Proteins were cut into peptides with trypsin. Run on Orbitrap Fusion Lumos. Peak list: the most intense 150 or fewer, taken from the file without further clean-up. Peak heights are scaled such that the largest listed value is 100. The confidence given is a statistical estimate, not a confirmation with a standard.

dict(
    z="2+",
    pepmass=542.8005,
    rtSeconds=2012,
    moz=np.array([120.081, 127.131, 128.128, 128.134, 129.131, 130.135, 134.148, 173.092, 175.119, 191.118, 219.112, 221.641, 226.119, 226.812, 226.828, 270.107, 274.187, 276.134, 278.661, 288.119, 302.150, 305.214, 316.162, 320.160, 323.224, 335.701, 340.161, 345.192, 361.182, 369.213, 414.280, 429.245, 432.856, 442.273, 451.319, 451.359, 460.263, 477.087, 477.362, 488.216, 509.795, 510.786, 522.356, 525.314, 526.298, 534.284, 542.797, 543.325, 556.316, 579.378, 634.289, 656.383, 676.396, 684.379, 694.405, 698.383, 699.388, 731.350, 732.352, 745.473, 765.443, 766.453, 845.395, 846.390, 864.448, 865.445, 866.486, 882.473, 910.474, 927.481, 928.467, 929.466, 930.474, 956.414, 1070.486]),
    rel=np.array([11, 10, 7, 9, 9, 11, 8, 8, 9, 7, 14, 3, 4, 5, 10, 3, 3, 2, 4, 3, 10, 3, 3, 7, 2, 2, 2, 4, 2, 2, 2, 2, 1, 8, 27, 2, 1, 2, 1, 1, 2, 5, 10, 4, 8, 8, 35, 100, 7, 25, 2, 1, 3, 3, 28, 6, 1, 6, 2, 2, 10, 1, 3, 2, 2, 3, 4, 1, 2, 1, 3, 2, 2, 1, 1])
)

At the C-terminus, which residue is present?
Lysine, K.

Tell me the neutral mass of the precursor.
1083.586 Da. Working: subtract the proton mass 1.00728 from the m/z, then multiply by 2.

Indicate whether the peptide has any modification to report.
Yes, specifically a TMTpro tag on K8.

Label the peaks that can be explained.
y1 451.319, y2 522.356, y3 579.378, y4 694.405, y5 765.443, y6 866.486, b2 219.112, b3 320.160, y4-H2O 676.396, y7-H2O²⁺ 460.263, b3-H2O 302.150, b5-H2O 488.216, a2 191.118, precursor-NH3²⁺ 534.284, precursor²⁺ 542.797, internal AT 173.092, internal TAD-H2O 270.107, internal TAD 288.119, F immonium 120.081, whole tag 305.214, tag reporter 127.131, tag reporter 128.128, tag reporter 128.134, tag reporter 129.131, tag reporter 130.135, tag reporter 134.148, y5 iso1 766.453

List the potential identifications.
FATADGAK(+304.21)
Chance of being right: 0.99
Not ruled out: n/a

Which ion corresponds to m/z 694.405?
m/z 694.405 corresponds to y4, i.e. the last 4 residues (DGAK), charge 1+.

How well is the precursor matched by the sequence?
theoretical_mz=542.8015; error=-1.9 ppm.

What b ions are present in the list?
b2 and b3.

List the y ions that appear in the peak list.
y1, y2, y3, y4, y5 and y6.